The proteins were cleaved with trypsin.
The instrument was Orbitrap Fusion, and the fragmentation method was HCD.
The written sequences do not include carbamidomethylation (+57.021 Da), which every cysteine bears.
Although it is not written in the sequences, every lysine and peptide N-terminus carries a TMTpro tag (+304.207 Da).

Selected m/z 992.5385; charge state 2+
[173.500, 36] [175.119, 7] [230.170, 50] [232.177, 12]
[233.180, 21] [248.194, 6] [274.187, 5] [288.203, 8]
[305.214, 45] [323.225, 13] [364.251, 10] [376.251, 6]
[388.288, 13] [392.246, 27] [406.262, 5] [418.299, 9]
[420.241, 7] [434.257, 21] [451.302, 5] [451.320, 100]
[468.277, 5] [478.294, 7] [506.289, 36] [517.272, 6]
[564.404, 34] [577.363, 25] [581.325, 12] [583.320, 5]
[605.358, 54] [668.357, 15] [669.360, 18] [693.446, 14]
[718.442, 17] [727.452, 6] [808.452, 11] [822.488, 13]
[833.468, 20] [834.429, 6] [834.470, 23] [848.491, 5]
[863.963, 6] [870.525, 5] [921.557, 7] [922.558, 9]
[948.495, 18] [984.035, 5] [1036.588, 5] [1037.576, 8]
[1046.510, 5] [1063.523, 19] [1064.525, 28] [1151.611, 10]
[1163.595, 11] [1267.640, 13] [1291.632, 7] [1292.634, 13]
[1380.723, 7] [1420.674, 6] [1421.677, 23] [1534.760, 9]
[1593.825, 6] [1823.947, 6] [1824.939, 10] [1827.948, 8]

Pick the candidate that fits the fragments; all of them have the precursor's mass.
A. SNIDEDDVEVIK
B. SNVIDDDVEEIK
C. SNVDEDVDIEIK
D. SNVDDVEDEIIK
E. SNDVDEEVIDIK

Final answer: B, SNVIDDDVEEIK. How many b and y ions match? 5 for A, 16 for B, 10 for C, 8 for D and 5 for E.

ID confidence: 99%
Fragment assignments:
mz,ion
451.320,y1
605.358,b3
305.214,whole tag
506.289,b2
564.404,y2
392.246,b1
577.363,a3
833.468,b5
1063.523,b7
948.495,b6
718.442,b4
693.446,y3
822.488,y4
364.251,a1
1151.611,y7
478.294,a2
921.557,y5
1291.632,b9
1420.674,b10
984.035,precursor-NH3²⁺
1036.588,y6